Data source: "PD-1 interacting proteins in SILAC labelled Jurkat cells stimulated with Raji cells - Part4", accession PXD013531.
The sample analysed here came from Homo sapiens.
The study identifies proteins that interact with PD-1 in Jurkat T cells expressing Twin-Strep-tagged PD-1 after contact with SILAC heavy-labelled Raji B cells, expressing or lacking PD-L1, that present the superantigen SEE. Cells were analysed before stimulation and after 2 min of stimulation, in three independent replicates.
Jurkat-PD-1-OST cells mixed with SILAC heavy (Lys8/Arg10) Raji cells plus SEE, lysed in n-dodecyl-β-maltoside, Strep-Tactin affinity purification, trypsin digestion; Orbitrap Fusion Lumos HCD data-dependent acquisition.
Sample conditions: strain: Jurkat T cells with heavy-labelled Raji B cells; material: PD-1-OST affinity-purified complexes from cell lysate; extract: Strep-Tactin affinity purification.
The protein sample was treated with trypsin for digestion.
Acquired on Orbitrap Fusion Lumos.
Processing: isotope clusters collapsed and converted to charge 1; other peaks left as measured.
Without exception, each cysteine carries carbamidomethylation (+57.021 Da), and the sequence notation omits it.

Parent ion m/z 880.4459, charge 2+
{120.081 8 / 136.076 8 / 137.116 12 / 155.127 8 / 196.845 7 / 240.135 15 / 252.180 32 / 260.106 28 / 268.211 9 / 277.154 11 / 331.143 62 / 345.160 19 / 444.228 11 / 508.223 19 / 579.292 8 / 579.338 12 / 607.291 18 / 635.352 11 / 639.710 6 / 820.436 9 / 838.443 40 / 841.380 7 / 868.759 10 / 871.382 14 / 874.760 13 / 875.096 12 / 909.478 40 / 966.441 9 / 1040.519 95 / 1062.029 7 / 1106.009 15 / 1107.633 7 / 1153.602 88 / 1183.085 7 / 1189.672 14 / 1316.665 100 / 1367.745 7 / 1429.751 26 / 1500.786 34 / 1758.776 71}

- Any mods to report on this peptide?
  Yes, record a heavy SILAC label on K16.

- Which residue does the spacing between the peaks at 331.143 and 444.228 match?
  gap=113.085; residue=leucine or isoleucine (L/I); residue mass=113.084

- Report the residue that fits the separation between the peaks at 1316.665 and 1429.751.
  The two peaks differ by 113.086; this matches leucine or isoleucine (L/I), residue mass 113.084.

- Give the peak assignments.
  y1 at 155.13 | y2 at 252.18 | y8 at 838.44 | y9 at 909.48 | y10 at 1040.52 | y11 at 1153.60 | y12 at 1316.67 | y13 at 1429.75 | y14 at 1500.79 | b2 at 260.11 | b3 at 331.14 | b4 at 444.23 | b5 at 607.29 | y1-H2O at 137.12 | y8-H2O at 820.44 | a5 at 579.29 | internal-LY at 277.15 | internal-CAL at 345.16 | internal-CALY at 508.22 | Imm-Y at 136.08

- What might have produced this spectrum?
  VCALYIMAGTVDDVPK[Label:13C(6)15N(2)]
Match confidence: 0.99
Not ruled out: nothing close